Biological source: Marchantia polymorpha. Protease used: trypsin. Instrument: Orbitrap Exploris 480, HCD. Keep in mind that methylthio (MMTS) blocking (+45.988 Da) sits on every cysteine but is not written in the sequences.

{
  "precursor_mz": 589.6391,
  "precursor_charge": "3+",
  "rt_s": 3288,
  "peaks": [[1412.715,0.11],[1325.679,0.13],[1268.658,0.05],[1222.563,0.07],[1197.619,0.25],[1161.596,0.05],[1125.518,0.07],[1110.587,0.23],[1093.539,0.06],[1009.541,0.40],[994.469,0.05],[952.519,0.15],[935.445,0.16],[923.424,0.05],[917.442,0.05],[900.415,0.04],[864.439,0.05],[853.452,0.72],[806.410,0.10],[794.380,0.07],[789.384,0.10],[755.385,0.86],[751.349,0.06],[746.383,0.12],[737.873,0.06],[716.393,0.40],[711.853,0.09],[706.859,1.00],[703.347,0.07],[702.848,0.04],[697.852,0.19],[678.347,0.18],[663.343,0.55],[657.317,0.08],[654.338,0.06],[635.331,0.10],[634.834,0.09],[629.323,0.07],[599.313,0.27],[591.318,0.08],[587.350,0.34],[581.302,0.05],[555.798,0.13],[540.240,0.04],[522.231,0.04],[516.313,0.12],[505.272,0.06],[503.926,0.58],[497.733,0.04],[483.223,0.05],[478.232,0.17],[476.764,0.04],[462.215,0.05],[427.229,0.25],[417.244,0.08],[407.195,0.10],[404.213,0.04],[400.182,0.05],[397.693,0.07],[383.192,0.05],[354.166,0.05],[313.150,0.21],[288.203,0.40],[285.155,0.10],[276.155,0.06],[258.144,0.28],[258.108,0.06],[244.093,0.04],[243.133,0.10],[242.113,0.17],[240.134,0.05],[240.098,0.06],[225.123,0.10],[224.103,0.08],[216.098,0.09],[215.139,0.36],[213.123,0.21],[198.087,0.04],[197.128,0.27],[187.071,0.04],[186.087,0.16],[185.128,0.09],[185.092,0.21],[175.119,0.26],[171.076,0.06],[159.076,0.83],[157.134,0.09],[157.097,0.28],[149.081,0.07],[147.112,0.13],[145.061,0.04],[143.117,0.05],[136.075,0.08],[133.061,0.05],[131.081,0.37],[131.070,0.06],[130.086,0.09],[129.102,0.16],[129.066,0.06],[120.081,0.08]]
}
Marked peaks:
- 175.119: y1
- 288.203: y2
- 417.244: y3
- 516.313: y4
- 587.350: y5
- 716.393: y6
- 853.452: y7
- 427.229: y7 2+
- 952.519: y8
- 476.764: y8 2+
- 1009.541: y9
- 505.272: y9 2+
- 1110.587: y10
- 555.798: y10 2+
- 1197.619: y11
- 599.313: y11 2+
- 1268.658: y12
- 634.834: y12 2+
- 1325.679: y13
- 663.343: y13 2+
- 1412.715: y14
- 706.859: y14 2+
- 755.385: y15 2+
- 503.926: y15 3+
- 159.076: b2
- 258.144: b3
- 657.317: b8
- 654.338: y13-H2O 2+
- 697.852: y14-H2O 2+
- 746.383: y15-H2O 2+
- 240.134: b3-H2O
- 131.081: a2
- 629.323: a8
- 129.066: int GA
- 129.102: int GV-CO
- 145.061: int SG
- 157.097: int GV
- 185.092: int PS
- 197.128: int VP
- 198.087: int SGA-H2O
- 215.139: int EL-CO
- 216.098: int SGA
- 224.103: int PSG-H2O
- 225.123: int EL-H2O
- 242.113: int PSG
- 243.133: int EL
- 313.150: int PSGA
- 400.182: int PSGAS
- 635.331: y12 2+ 13C
Top hit: SAVPSGASTGVHEAVELR
Chance of being right: 99%
Error: -0.2 ppm; Backbone bonds with an ion: 16 of 17; Order taken from the database: S1-A2